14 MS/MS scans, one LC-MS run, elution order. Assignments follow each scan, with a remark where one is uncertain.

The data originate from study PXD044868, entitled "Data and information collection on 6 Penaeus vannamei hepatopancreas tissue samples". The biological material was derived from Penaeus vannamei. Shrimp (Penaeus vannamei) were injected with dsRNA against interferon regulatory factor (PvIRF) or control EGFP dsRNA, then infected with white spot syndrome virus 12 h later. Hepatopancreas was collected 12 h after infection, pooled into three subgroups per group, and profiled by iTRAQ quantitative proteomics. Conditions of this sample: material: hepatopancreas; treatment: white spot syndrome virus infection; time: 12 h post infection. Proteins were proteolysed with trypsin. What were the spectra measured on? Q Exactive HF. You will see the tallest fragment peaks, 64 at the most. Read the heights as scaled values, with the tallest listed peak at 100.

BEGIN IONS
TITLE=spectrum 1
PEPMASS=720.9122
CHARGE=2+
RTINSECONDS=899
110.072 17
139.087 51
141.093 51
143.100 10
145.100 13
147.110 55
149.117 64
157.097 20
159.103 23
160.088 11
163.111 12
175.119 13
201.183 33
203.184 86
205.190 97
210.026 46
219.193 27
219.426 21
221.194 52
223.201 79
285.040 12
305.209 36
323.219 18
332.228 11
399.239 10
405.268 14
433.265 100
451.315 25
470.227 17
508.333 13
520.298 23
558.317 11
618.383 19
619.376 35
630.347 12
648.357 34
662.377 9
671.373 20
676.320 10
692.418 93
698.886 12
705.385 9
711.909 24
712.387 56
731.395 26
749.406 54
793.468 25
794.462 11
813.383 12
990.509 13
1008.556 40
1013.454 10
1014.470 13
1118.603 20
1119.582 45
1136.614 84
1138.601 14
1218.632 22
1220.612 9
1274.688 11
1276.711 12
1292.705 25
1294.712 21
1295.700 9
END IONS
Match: (itraq8)-QSQTPSGK(itraq8), 99%
Marked peaks: 305.209 (intact tag) | 405.268 (a1) | 433.265 (b1) | 451.315 (y1) | 508.333 (y2) | 520.298 (b2) | 630.347 (b3-H2O) | 648.357 (b3) | 692.418 (y4) | 711.909 (prec-H2O 2+) | 731.395 (b4-H2O) | 749.406 (b4) | 793.468 (y5) | 990.509 (b7) | 1008.556 (y7)

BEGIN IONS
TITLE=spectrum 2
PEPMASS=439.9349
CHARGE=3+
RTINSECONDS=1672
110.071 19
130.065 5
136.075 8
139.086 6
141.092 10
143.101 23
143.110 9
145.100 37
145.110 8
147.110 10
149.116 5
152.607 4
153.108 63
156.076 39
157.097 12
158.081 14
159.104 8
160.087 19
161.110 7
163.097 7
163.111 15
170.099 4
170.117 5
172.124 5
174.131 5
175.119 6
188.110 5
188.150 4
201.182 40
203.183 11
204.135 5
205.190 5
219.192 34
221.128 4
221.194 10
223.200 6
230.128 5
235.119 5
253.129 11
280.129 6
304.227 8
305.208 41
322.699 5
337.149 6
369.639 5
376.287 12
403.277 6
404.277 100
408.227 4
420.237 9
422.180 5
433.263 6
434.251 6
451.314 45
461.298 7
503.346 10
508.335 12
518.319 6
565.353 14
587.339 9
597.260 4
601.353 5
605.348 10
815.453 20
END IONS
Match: (itraq8)-VGGSFGGK(itraq8) picked at isotope +1, 99%
Marked peaks: 305.208 (intact tag) | 404.277 (b1) | 451.314 (y1) | 461.298 (b2) | 508.335 (y2) | 518.319 (b3) | 565.353 (y3) | 587.339 (b4-H2O) | 605.348 (b4)

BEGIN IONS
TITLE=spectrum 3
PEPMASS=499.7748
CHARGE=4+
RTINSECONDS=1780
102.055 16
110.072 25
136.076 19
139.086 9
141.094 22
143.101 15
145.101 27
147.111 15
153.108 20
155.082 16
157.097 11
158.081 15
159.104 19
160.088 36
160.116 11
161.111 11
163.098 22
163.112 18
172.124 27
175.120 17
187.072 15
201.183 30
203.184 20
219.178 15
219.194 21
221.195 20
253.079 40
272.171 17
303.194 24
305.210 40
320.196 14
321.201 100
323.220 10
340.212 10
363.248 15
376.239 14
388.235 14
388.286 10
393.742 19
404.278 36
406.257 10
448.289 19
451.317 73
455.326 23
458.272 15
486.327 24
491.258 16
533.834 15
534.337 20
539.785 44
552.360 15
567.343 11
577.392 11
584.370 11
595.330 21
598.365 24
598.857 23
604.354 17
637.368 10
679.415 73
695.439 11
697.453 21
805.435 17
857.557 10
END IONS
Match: K(itraq8)GEGEIPGLTDHSVPR, 75%
Marked peaks: 102.055 (Imm-E) | 110.072 (Imm-H) | 175.120 (y1) | 272.171 (y2) | 305.210 (intact tag) | 458.272 (y4) | 491.258 (y9 2+) | 539.785 (y10 2+) | 595.330 (y5) | 805.435 (b5)

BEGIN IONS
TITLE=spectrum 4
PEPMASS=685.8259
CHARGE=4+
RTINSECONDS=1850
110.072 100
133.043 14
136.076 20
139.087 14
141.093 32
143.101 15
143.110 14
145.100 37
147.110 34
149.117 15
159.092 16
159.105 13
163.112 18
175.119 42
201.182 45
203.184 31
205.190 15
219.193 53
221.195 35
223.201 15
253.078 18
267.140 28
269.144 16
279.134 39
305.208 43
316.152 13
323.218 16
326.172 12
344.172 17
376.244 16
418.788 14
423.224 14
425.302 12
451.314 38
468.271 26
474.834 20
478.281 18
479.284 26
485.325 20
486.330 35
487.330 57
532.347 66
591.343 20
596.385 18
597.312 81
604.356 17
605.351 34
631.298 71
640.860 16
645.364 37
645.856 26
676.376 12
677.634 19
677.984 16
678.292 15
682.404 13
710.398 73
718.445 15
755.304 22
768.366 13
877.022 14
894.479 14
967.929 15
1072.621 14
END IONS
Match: (itraq8)-YELPPVEVHSC(cam)DQNHPC(cam)QAR, 80%
Marked peaks: 110.072 (Imm-H) | 133.043 (Imm-C(cam)) | 136.076 (Imm-Y) | 175.119 (y1) | 316.152 (y5 2+) | 326.172 (internal PVE) | 423.224 (internal PPVE) | 468.271 (b1) | 597.312 (b2) | 631.298 (y5) | 677.634 (y17 3+) | 682.404 (a3) | 710.398 (b3) | 755.304 (y12 2+) | 768.366 (y6)

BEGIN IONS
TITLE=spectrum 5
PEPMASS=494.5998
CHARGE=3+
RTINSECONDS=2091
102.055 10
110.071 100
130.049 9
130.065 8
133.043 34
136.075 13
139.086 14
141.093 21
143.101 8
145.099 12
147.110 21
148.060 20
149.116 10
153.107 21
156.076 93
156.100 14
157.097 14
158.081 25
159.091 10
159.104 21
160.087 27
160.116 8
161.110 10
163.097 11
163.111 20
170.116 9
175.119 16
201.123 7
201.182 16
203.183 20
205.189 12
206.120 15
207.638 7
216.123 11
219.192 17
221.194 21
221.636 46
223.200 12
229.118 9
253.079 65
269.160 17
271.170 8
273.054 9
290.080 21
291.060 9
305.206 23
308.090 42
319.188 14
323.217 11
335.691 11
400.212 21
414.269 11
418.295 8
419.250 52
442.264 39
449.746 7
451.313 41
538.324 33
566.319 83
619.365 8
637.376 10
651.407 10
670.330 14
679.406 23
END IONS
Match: (itraq8)-HVEEVESVLH, 99%
Marked peaks: 102.055 (Imm-E) | 110.071 (Imm-H) | 156.076 (y1) | 221.636 (b1 2+) | 269.160 (y2) | 271.170 (b2 2+) | 335.691 (b3 2+) | 400.212 (b4 2+) | 414.269 (a1) | 442.264 (b1) | 449.746 (b5 2+)

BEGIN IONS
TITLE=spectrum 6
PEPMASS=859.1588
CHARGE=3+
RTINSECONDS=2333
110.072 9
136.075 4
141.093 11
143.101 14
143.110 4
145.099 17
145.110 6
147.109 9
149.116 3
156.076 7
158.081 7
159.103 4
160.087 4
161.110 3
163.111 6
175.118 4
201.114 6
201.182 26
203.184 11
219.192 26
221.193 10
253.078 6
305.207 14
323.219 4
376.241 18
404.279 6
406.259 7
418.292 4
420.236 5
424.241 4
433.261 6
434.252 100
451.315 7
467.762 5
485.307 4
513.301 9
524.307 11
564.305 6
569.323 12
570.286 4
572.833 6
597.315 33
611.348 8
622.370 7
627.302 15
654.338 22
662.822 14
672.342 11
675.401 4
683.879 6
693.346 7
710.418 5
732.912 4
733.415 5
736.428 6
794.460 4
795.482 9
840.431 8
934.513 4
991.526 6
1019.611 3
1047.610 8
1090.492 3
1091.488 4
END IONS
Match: (itraq8)-RVDTGTLPVVEIGSHVC(cam)K(itraq8), 90%
Marked peaks: 110.072 (Imm-H) | 424.241 (y4 2+) | 451.315 (y1) | 467.762 (b6 2+) | 524.307 (b7 2+) | 572.833 (b8 2+) | 611.348 (y2) | 622.370 (b9 2+) | 675.401 (b3) | 710.418 (y3) | 736.428 (b11 2+) | 934.513 (b6) | 991.526 (y6) | 1019.611 (a7) | 1047.610 (b7)

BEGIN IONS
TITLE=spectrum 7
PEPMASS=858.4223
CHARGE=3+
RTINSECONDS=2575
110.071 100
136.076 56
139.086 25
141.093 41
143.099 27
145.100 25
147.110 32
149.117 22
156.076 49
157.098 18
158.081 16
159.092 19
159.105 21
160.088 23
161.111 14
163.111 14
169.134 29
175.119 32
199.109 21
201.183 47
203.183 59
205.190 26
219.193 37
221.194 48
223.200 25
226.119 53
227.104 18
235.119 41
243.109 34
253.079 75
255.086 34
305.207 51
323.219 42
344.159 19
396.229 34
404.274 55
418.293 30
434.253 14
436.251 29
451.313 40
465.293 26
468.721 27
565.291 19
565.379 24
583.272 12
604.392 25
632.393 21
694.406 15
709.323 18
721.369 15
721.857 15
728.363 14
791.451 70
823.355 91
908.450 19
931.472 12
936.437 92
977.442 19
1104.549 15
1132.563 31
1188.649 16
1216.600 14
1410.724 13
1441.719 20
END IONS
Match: (itraq8)-C(cam)EDNLPVPQLEDEQHPHVL, 45%
Marked peaks: 110.071 (Imm-H) | 709.323 (b3) | 721.369 (y12 2+) | 823.355 (b4) | 908.450 (a5) | 936.437 (b5) | 1132.563 (b7) | 1216.600 (y10) | 1441.719 (y12)

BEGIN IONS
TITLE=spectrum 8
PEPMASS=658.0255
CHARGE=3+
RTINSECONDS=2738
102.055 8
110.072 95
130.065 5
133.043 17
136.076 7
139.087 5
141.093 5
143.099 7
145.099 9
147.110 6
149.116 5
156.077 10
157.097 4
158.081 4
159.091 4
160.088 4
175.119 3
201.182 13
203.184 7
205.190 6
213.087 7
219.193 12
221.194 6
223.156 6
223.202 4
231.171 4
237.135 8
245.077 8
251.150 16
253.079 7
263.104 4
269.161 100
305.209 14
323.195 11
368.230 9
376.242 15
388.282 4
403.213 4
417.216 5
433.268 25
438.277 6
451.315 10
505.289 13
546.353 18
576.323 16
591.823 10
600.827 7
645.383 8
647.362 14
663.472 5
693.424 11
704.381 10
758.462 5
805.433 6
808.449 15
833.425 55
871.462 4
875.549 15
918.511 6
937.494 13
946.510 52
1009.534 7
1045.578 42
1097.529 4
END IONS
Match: (itraq8)-QLFDEC(cam)PDK(itraq8)LV, 90%
Marked peaks: 102.055 (Imm-E) | 133.043 (Imm-C(cam)) | 231.171 (y2) | 433.268 (b1) | 438.277 (y5 2+) | 546.353 (b2) | 663.472 (y3) | 693.424 (b3) | 808.449 (b4) | 871.462 (b9 2+) | 875.549 (y5) | 937.494 (b5) | 1097.529 (b6)

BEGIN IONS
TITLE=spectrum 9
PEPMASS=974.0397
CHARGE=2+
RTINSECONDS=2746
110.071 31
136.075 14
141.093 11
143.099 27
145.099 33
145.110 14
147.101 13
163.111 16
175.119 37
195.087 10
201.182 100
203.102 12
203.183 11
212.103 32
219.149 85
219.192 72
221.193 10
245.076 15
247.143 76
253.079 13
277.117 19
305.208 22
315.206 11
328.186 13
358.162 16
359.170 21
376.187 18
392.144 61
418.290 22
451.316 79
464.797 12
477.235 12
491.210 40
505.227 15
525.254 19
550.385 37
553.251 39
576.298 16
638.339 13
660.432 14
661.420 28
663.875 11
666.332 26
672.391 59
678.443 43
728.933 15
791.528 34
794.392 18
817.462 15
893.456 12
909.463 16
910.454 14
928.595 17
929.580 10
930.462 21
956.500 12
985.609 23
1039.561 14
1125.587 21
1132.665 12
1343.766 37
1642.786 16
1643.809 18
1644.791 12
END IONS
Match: VFEDLPNFGHIQVK(itraq8), 99%
Marked peaks: 110.071 (Imm-H) | 219.149 (a2) | 247.143 (b2) | 358.162 (internal EDL) | 359.170 (internal PNF) | 376.187 (b3) | 392.144 (internal FED) | 451.316 (y1) | 491.210 (b4) | 505.227 (internal FEDL) | 550.385 (y2) | 553.251 (internal PNFGH) | 660.432 (y3-H2O) | 661.420 (y3-NH3) | 663.875 (y9-NH3 2+) | 666.332 (internal PNFGHI) | 672.391 (y9 2+) | 678.443 (y3) | 728.933 (y10 2+) | 791.528 (y4) | 928.595 (y5) | 985.609 (y6) | 1132.665 (y7) | 1343.766 (y9)

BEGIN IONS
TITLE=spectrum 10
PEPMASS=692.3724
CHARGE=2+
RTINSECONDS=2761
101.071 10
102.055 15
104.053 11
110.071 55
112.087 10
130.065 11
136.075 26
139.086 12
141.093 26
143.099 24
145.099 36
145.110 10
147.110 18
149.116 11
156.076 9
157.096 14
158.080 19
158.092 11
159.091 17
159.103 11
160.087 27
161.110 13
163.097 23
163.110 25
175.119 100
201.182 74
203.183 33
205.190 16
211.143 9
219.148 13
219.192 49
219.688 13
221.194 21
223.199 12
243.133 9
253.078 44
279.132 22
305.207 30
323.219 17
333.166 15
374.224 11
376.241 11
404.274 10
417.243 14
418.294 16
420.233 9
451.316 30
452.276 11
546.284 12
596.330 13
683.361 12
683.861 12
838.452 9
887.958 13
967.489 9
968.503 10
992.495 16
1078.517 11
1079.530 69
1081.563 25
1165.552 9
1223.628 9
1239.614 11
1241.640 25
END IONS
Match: (itraq8)-QLYEEEIR, 50%
Marked peaks: 101.071 (Imm-Q) | 102.055 (Imm-E) | 112.087 (Imm-R-NH3) | 136.075 (Imm-Y) | 158.092 (y1-NH3) | 175.119 (y1) | 417.243 (y3) | 546.284 (y4) | 683.361 (prec-H2O 2+) | 683.861 (prec-NH3 2+) | 838.452 (b4) | 967.489 (b5) | 1078.517 (b6-H2O) | 1079.530 (b6-NH3)

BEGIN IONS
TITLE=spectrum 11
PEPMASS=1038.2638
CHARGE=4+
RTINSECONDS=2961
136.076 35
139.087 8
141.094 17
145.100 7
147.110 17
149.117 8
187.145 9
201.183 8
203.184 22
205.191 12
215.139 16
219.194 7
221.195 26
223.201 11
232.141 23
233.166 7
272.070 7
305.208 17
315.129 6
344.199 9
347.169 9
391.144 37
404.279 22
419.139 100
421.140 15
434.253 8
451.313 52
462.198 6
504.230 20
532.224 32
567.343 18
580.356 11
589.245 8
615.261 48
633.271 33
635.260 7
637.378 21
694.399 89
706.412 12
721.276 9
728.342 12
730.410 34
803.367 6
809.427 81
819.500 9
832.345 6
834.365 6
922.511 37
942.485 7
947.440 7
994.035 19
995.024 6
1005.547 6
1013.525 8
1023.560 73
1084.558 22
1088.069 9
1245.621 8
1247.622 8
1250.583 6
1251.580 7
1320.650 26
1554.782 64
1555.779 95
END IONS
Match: (itraq8)-VYYPN(deam)AAYAQDVAEDGMPHK(itraq8)PYILLSGDDDGR, 95%
Marked peaks: 136.076 (Imm-Y) | 232.141 (y2) | 347.169 (y3) | 404.279 (b1) | 462.198 (y4) | 567.343 (b2) | 721.276 (y7) | 730.410 (b3) | 834.365 (y8) | 942.485 (b5) | 947.440 (y9) | 994.035 (y15 2+) | 1013.525 (b6) | 1084.558 (b7) | 1088.069 (y17 2+) | 1245.621 (y20 2+) | 1247.622 (b8) | 1320.650 (y12)

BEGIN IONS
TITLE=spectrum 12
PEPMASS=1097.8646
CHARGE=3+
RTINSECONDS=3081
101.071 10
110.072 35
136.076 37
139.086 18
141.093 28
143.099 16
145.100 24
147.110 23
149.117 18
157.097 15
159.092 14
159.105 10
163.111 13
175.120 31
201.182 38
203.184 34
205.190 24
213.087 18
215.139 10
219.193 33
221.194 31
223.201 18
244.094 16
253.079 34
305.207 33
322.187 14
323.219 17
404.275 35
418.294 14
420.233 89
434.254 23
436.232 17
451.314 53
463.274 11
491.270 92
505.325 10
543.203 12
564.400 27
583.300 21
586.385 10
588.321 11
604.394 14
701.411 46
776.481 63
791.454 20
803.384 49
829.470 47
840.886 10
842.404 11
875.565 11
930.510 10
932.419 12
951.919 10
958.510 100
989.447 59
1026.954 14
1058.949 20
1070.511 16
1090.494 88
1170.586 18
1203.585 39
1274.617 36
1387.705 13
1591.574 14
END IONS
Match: (itraq8)-EYMNIDQM(ox)HFDEQDIWVPDIK(itraq8) picked at isotope +1, 70%
Marked peaks: 101.071 (Imm-Q) | 110.072 (Imm-H) | 136.076 (Imm-Y) | 159.092 (Imm-W) | 434.254 (b1) | 451.314 (y1) | 564.400 (y2) | 776.481 (y4) | 842.404 (b4) | 1058.949 (b14 2+) | 1070.511 (b6)

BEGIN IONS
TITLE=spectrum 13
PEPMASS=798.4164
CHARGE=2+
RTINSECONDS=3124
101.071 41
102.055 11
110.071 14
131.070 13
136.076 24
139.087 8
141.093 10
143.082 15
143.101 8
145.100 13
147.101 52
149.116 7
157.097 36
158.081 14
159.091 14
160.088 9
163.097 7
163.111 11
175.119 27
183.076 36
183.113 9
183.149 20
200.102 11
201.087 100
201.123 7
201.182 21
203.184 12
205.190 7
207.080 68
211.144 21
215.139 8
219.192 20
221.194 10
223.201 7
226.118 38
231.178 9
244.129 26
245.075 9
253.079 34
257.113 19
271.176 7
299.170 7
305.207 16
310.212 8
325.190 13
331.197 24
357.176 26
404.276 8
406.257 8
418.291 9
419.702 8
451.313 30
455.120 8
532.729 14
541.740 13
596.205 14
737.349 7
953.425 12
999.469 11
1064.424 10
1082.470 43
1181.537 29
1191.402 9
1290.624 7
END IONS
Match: (itraq8)-TGC(cam)NTDEVLAVL, 75%
Marked peaks: 102.055 (Imm-E) | 406.257 (b1) | 737.349 (b4) | 953.425 (b6) | 1082.470 (b7) | 1181.537 (b8)

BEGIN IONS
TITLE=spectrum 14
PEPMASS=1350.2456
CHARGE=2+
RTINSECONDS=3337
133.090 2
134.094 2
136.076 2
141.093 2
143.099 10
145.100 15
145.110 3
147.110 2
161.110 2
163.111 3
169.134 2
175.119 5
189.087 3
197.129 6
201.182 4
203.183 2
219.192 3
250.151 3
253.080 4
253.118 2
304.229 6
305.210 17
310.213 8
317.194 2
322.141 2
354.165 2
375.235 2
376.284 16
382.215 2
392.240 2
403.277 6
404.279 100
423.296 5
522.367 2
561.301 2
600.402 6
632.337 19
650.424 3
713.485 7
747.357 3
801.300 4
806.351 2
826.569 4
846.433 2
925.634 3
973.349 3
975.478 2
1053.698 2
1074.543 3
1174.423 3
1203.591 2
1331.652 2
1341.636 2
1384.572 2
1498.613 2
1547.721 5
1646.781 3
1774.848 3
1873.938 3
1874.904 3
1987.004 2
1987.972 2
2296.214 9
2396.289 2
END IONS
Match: (itraq8)-VPVIIVQVSEQEVEVN(deam)AGETVR, 99%
Marked peaks: 169.134 (internal PV-CO) | 175.119 (y1) | 197.129 (internal PV) | 310.213 (internal PVI) | 375.235 (y3) | 376.284 (a1) | 404.279 (b1) | 423.296 (internal PVII) | 522.367 (internal PVIIV) | 561.301 (y5) | 600.402 (b3) | 632.337 (y6) | 650.424 (internal PVIIVQ) | 713.485 (b4) | 747.357 (y7) | 826.569 (b5) | 846.433 (y8) | 925.634 (b6) | 975.478 (y9) | 1053.698 (b7) | 1074.543 (y10) | 1203.591 (y11) | 1331.652 (y12) | 1547.721 (y14) | 1646.781 (y15) | 1774.848 (y16) | 1873.938 (y17) | 1987.004 (y18) | 2296.214 (y21)